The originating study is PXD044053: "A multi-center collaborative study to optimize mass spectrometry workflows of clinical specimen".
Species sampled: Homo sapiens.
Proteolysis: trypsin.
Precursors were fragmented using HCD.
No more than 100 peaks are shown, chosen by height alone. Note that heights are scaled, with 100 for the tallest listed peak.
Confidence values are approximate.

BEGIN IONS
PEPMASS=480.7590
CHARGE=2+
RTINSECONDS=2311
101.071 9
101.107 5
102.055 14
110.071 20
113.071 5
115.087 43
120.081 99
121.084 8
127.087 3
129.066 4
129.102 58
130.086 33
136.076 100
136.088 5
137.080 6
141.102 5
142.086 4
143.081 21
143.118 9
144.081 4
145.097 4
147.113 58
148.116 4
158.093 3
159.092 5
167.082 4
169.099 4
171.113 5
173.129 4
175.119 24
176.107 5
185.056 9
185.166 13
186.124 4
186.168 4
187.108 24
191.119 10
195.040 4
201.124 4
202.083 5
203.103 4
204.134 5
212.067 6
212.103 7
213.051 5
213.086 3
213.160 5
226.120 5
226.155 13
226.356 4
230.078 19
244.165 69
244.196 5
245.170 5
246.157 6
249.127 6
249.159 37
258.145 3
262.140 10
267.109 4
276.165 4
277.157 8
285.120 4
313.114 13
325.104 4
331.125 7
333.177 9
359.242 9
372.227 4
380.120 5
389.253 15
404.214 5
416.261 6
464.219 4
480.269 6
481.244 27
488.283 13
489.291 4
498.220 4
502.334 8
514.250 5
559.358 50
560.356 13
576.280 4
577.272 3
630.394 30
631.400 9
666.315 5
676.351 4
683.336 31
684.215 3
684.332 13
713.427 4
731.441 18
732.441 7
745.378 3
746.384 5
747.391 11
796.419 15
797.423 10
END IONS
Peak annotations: 175.119: y1 +R | 276.165: y2 +T | 389.253: y3 +L | 502.334: y4 +I | 559.358: y5 +G | 630.394: y6 +A | 731.441: y7 +T | 230.078: b2 +DN | 331.125: b3 +T | 158.093: y1-17 | 372.227: y3-17 | 713.427: y7-18 | 212.067: b2-18 | 213.051: b2-17 | 313.114: b3-18 | 202.083: a2 | 560.356: y5 M+1 | 631.400: y6 M+1 | 732.441: y7 M+1
Call: DNTAGILTR [99%]
Modifications: none
Calculated mass: 959.5036 Da
Precursor mass error: -0.2 ppm
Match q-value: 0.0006
Taxon: Homo sapiens
Precursor neutral mass: 959.503 Da
Residues the ladder does not order: D1-N2